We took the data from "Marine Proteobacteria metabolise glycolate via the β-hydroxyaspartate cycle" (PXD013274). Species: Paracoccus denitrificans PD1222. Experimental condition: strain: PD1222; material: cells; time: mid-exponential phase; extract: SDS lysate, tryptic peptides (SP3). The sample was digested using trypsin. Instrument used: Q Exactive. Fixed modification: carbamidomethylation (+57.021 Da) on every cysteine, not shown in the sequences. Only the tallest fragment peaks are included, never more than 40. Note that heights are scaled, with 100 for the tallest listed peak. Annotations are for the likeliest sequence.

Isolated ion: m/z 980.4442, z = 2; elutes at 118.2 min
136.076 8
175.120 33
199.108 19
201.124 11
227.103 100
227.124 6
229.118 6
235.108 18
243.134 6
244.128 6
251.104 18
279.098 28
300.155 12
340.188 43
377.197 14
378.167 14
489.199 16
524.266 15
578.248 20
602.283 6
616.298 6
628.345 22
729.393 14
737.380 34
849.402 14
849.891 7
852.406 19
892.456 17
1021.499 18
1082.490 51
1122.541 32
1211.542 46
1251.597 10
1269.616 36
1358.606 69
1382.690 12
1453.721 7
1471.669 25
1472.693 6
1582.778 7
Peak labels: 175.120 = y1 +R, 377.197 = y3 +AM, 524.266 = y4 +F, 737.380 = y7 +GGV, 852.406 = y8 +D, 1082.490 = y10 +TE, 1211.542 = y11 +E, 1358.606 = y12 +F, 849.402 = y15++ +PEL, 489.199 = b4, 602.283 = b5 +L, 235.108 = a2, 199.108 = PE-CO internal, 227.103 = PE internal, 243.134 = EL internal, 340.188 = PEL internal, 616.298 = PELFE internal
Top candidate: DFPELFETEDGGVFAMR - 99%
Mods: none
Elemental formula: C88H126N20O29S
Monoisotopic mass: 1958.8720 Da
Error: +0.9 ppm
Share of listed intensity explained: 60%
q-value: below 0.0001
Taxon: Paracoccus denitrificans
Neutral mass: 1958.874 Da
Further peaks fit a co-eluting peptide: DYVEALFTEYTPLAGDR [z=2] - 279.098 = b2, 378.167 = b3, 578.248 = b5, 628.345 = y6, 729.393 = y7, 892.456 = y8, 1021.499 = y9, 1122.541 = y10, 1269.616 = y11, 1382.690 = y12, 1582.778 = y14